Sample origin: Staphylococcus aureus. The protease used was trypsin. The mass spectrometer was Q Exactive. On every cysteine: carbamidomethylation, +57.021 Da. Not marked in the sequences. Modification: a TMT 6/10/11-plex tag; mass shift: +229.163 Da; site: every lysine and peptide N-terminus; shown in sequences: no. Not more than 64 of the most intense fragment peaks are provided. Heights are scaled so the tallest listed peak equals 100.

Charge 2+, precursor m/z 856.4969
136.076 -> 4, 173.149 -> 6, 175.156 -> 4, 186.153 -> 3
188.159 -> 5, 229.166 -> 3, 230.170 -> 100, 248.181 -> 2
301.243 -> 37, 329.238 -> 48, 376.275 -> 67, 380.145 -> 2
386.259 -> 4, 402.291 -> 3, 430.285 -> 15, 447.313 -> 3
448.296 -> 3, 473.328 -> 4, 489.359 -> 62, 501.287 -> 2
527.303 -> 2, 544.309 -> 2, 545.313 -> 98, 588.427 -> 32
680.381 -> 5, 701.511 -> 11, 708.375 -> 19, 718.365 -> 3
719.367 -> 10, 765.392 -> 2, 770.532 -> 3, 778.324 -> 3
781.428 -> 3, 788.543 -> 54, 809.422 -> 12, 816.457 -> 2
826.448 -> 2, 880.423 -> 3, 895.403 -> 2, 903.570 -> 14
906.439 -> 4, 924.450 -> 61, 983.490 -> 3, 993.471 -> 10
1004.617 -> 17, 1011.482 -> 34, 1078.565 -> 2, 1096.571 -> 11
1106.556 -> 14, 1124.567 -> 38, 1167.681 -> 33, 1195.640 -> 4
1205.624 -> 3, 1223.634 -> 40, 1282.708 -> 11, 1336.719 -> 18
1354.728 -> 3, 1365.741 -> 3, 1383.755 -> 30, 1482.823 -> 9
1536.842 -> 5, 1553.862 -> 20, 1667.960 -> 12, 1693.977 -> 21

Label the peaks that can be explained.
immonium Y at 136.08, tag ion at 230.17, a(1) at 301.24, b(1) at 329.24, y(1) at 376.28, TDY internal at 380.15, y(5)-NH3^2 at 386.26, a(2) at 402.29, b(2) at 430.29, y(2) at 489.36, b(3)-H2O at 527.30, b(3) at 545.31, y(3) at 588.43, a(4) at 680.38, y(4) at 701.51, b(4) at 708.38, y(5)-H2O at 770.53, a(5) at 781.43, y(5) at 788.54, b(5) at 809.42, y(6) at 903.57, b(6)-H2O at 906.44, b(6) at 924.45, a(7) at 983.49, b(7)-H2O at 993.47, y(7) at 1004.62, b(7) at 1011.48, a(8) at 1096.57, b(8)-H2O at 1106.56, b(8) at 1124.57, y(8) at 1167.68, a(9) at 1195.64, b(9)-H2O at 1205.62, b(9) at 1223.63, y(9) at 1282.71, b(10) at 1336.72, y(10)-H2O at 1365.74, y(10) at 1383.76

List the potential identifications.
VTDYTDSLVLK
How sure: almost certain, 99%

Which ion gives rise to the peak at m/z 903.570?
m/z 903.570: y(6), the last 6 residues (DSLVLK), charge 1+.

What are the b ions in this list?
b1, b2, b3, b4, b5, b6, b7, b8, b9 and b10.

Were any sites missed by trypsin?
No, none.